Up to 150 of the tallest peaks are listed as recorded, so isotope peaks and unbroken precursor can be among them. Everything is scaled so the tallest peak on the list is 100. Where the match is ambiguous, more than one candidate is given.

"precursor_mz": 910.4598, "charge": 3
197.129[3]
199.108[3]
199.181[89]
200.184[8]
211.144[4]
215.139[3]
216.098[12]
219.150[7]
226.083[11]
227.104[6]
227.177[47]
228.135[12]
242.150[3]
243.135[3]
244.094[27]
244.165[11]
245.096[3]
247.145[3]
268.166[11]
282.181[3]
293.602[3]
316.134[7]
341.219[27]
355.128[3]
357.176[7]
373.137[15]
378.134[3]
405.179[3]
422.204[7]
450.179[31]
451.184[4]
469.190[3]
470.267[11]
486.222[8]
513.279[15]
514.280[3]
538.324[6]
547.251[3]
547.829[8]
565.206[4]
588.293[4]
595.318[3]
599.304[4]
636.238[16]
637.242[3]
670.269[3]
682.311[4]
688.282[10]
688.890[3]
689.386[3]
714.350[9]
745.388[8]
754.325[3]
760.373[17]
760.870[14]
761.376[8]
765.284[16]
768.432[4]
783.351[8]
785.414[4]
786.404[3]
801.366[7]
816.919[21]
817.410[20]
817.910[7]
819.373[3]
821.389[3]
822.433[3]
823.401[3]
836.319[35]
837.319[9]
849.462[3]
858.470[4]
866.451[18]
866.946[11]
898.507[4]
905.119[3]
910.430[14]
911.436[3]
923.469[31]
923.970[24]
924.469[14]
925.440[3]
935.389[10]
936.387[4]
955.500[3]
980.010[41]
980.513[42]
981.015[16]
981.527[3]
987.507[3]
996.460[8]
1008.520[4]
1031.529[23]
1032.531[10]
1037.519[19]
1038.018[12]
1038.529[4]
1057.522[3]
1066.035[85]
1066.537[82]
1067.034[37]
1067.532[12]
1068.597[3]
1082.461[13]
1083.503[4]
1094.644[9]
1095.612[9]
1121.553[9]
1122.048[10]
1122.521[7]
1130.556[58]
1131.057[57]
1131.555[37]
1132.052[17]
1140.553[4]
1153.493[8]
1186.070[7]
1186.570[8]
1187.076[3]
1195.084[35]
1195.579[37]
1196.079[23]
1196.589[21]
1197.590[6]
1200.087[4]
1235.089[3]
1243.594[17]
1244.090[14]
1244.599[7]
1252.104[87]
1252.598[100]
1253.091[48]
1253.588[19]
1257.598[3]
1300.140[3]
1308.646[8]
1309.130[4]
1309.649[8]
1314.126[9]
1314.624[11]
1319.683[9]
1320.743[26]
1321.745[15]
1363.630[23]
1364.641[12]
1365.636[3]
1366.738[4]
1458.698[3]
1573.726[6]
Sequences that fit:
  LLNEEGDLNVLRPLAFVAEADC[+57.0215]DR (near certain)
Chemical formula: C117H189N33O40S; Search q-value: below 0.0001; Source protein: tRNA-cytidine(32) 2-sulfurtransferase (ttcA, A1B0E2); Observed mass: 2728.358 Da; Order taken from the database: P13-L14, C22-R24
Peak labels:
199.181: a2
200.184: a2 M+1
211.144: int. PL
216.098: int. NE-CO
219.150: int. FV-CO
226.083: int. NE-H2O
227.177: b2
228.135: int. LN
244.094: int. NE
245.096: int. NE M+1
247.145: int. FV
282.181: int. PLA
341.219: b3
355.128: int. NEE-H2O
357.176: int. LNE
373.137: int. NEE
450.179: y3
451.184: y3 M+1
470.267: b4
486.222: int. LNEE
565.206: y4
599.304: b5
636.238: y5
637.242: y5 M+1
682.311: y12^2
754.325: b7-NH3
760.373: y13^2
760.870: y13^2 M+1
761.376: y13^2 M+2
765.284: y6
816.919: y14^2
836.319: y7
837.319: y7 M+1
866.451: y15^2
866.946: y15^2 M+1
923.469: y16^2
923.970: y16^2 M+1
924.469: y16^2 M+2
935.389: y8
936.387: y8 M+1
980.010: y17^2
980.513: y17^2 M+1
981.015: y17^2 M+2
1037.519: y18^2
1038.018: y18^2 M+1
1057.522: y19-NH3^2
1066.035: y19^2
1066.537: y19^2 M+1
1067.034: y19^2 M+2
1067.532: y19^2 M+3
1082.461: y9
1121.553: y20-H2O^2
1122.048: y20-H2O^2 M+1
1130.556: y20^2
1131.057: y20^2 M+1
1131.555: y20^2 M+2
1132.052: y20^2 M+3
1153.493: y10
1186.070: y21-H2O^2
1186.570: y21-H2O^2 M+1
1187.076: y21-H2O^2 M+2
1195.084: y21^2
1195.579: y21^2 M+1
1196.079: y21^2 M+2
1196.589: y21^2 M+3
1243.594: y22-NH3^2
1244.090: y22-NH3^2 M+1
1244.599: y22-NH3^2 M+2
1252.104: y22^2
1252.598: y22^2 M+1
1253.091: y22^2 M+2
1253.588: y22^2 M+3
1300.140: y23-NH3^2
1308.646: y23^2
1363.630: y12
1364.641: y12 M+1
1365.636: y12 M+2
1366.738: b12

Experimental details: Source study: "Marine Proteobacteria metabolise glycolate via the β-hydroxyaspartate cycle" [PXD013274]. Sample source (organism): Paracoccus denitrificans PD1222. Recorded for this sample: strain: PD1222; material: cells; time: mid-exponential phase; extract: SDS lysate, tryptic peptides (SP3). Digestion protease: trypsin. The spectra were recorded on Q Exactive.